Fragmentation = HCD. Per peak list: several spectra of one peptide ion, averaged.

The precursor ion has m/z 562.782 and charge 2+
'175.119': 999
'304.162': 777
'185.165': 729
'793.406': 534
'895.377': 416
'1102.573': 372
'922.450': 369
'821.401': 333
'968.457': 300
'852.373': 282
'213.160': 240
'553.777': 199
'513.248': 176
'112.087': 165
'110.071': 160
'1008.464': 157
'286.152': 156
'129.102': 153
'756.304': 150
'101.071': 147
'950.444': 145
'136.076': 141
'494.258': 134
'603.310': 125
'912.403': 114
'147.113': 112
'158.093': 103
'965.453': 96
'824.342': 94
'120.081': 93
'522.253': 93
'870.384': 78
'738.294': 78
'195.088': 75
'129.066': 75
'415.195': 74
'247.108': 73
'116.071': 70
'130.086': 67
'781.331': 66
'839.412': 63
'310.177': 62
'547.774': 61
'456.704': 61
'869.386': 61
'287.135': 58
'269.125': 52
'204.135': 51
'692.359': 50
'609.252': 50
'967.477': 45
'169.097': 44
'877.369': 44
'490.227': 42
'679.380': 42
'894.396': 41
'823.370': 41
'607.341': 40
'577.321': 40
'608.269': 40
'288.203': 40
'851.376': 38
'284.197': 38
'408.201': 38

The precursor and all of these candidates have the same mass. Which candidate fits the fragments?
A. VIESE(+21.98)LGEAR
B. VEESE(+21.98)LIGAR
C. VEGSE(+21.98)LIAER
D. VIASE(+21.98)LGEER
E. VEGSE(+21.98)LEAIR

The answer is D, VIASE(+21.98)LGEER. Matched b and y ions stand at 6 for A, 3 for B, 6 for C, 13 for D and 5 for E.

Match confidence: high, 99%
Labelled peaks:
Imm-R-17: 112.087
y1-17: 158.093
y1: 175.119
a2: 185.165
b2: 213.160
b3: 284.197
y2-18: 286.152
y2-17: 287.135
y2: 304.162
y3-18: 415.195
y8(2+): 456.704
y4: 490.227
a5: 494.258
y9(2+): 513.248
b5: 522.253
parent-18(2+): 553.777
y5: 603.310
b7: 692.359
a8: 793.406
b8: 821.401
y7-17: 824.342
y8-18: 894.396
y8-17: 895.377
y8: 912.403
a9: 922.450
b9: 950.444
y9-17: 1008.464